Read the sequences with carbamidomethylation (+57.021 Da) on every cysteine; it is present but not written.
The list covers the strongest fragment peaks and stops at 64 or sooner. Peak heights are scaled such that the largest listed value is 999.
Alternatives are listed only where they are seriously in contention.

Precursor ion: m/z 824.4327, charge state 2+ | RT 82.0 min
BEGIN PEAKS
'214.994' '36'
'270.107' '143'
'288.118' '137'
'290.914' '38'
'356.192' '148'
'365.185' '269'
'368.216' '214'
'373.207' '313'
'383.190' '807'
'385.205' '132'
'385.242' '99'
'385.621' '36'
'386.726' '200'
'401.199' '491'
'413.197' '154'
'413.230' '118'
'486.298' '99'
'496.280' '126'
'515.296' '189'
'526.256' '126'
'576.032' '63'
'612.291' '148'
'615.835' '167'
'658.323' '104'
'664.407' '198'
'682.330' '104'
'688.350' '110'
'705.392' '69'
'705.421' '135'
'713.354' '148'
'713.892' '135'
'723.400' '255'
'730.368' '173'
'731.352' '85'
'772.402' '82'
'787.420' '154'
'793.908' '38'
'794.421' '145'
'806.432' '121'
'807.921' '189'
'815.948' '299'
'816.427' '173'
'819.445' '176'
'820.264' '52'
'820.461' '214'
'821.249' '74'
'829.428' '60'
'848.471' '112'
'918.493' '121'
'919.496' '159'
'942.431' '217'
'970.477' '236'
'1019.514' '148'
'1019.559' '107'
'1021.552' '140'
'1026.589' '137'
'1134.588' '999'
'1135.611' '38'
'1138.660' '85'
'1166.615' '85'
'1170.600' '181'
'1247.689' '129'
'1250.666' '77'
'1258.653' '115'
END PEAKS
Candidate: GETLIDTVNNILSMK [very strong]
Mods: none
Chemical formula: C70H122N18O25S
Calculated mass: 1646.8549 Da
Share of listed intensity explained: 43%
Bonds covered: 9 of 14
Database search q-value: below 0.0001
Source protein: Aspartate carbamoyltransferase catalytic subunit (pyrB, A5FB79)
Location: 88-102
Observed mass: 1646.851 Da
Order taken from the database: G1-T3, N10-I11, S13-K15
Labelled peaks: 365.185 y3; 705.392 y6; 819.445 y7; 918.493 y8; 1019.559 y9; 1134.588 y10; 1247.689 y11; 288.118 b3; 401.199 b4; 730.368 b7; 829.428 b8; 1170.600 b11; 615.835 y11-NH3++; 787.420 y14-NH3++; 270.107 b3-H2O; 383.190 b4-H2O; 496.280 b5-H2O; 373.207 a4

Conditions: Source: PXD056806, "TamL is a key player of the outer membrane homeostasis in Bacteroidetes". This one is from Flavobacterium johnsoniae. Sample conditions: medium: CYE medium. Digestion was done with trypsin. The instrument used was timsTOF Pro.